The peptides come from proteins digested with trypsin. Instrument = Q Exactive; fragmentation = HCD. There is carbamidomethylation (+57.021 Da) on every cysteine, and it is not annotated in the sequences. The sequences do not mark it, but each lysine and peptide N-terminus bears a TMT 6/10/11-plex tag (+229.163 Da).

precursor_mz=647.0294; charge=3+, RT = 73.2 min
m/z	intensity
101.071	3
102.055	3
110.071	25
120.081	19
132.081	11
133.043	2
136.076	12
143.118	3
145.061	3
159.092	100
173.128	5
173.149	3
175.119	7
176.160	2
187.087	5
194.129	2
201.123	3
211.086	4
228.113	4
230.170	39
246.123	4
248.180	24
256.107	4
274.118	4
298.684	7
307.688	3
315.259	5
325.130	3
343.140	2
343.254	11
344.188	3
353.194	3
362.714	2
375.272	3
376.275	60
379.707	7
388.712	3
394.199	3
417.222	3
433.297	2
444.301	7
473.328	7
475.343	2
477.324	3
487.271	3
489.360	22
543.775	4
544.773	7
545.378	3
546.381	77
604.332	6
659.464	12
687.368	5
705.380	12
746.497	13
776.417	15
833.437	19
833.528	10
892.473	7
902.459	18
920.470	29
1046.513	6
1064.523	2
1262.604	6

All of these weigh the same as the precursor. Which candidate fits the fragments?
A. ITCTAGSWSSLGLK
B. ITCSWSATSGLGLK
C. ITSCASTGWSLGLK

Choice A (ITCTAGSWSSLGLK).

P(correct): 0.99
Peak annotations: 376.275: y1 | 489.360: y2 | 546.381: y3 | 659.464: y4 | 746.497: y5 | 833.528: y6 | 343.254: b1 | 444.301: b2 | 604.332: b3 | 705.380: b4 | 776.417: b5 | 833.437: b6 | 920.470: b7 | 687.368: b4-H2O | 902.459: b7-H2O | 1262.604: b10-H2O | 315.259: a1 | 892.473: a7 | 145.061: internal GS | 173.128: internal SL-CO | 201.123: internal SL | 246.123: internal SW-CO | 256.107: internal SW-H2O | 274.118: internal SW | 133.043: immonium C(cam) | 159.092: immonium W | 230.170: cleaved tag